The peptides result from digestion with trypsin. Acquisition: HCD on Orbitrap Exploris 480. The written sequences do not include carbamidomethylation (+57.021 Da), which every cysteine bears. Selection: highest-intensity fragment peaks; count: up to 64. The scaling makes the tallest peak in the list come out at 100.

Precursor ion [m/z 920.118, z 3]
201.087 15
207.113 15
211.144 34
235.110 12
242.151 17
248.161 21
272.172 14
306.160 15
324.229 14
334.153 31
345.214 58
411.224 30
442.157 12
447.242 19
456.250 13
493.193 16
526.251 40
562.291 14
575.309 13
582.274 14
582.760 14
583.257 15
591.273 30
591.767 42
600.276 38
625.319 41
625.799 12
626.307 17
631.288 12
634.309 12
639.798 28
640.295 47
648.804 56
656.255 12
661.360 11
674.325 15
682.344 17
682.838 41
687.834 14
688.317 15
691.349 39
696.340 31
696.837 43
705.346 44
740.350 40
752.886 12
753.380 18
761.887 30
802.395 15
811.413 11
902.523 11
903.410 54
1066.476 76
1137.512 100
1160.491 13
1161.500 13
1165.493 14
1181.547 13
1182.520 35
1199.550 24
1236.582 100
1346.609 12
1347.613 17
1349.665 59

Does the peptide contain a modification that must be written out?
No modification to report.

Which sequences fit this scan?
QKDNIHDFSNPLIVAYYDVDYTK
Estimated confidence: confident, 99%
Close rivals: none

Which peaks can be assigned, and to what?
248.161  y2
411.224  y3
526.251  y4
625.319  y5
740.350  y6
903.410  y7
1066.476  y8
1137.512  y9
1236.582  y10
1349.665  y11
1199.550  b10
600.276  b10^2
648.804  b11^2
705.346  b12^2
761.887  b13^2
1182.520  b10-17
591.273  b10-18^2
591.767  b10-17^2
639.798  b11-18^2
640.295  b11-17^2
696.340  b12-18^2
696.837  b12-17^2
752.886  b13-18^2
753.380  b13-17^2
207.113  internal-FS-28
211.144  internal-PL
235.110  internal-FS
324.229  internal-PLI
493.193  internal-YDVD